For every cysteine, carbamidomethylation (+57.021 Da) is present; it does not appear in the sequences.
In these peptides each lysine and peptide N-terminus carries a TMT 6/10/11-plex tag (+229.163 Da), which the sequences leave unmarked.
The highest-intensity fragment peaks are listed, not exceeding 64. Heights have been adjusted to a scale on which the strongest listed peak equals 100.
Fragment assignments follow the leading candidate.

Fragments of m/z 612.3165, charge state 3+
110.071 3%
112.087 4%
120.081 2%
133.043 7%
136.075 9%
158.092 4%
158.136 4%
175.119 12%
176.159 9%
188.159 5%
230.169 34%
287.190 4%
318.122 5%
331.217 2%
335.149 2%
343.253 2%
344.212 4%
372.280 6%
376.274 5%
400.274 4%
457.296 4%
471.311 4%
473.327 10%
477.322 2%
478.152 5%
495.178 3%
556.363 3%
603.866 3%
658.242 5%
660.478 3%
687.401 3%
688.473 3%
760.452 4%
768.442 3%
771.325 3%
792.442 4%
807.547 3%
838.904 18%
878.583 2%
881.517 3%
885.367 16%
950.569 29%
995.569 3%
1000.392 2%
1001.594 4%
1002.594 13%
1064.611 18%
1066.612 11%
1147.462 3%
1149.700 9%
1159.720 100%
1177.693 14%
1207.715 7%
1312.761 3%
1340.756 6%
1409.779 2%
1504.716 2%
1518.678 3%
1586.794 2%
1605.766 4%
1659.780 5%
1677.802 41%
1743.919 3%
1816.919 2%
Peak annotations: y1 +R 175.119, y2 +C 335.149, y3 +C 495.178, y4 +Y 658.242, y5 +L 771.325, y6 +N 885.367, y7 +D 1000.392, y8 +F 1147.462, y9 +K 1504.716, b1 +T 331.217, b2 +K 688.473, b4 +FD 950.569, b5 +N 1064.611, b6 +L 1177.693, b7 +Y 1340.756, y1-NH3 158.092, y2-NH3 318.122, y3-NH3 478.152, a2 660.478, a3 807.547, a6 1149.700, a7 1312.761, imm(R-NH3) 112.087, imm(F) 120.081, imm(C(cam)) 133.043, imm(Y) 136.075, cleaved tag 230.169
Best candidate: TKFDNLYCCR, confident
Modified residues: only the fixed ones | Elemental formula: C74[13C]8H129N19[15N]2O22S2 | Precursor error: +0.3 ppm | Share of listed intensity explained: 40% | Cleavages seen: 9 of 9 | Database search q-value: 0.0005 | Protein: Adenosylhomocysteinase (NEMVEDRAFT_v1g192745, A7SRK8) | Protein positions: 234-243 | Order not shown by the fragments: none

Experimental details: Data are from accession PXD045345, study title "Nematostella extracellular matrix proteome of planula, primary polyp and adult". Organism: Nematostella vectensis. Sample details: material: decellularized mesoglea (extracellular matrix). Proteolytic enzyme: trypsin. The peptides were measured on Q Exactive.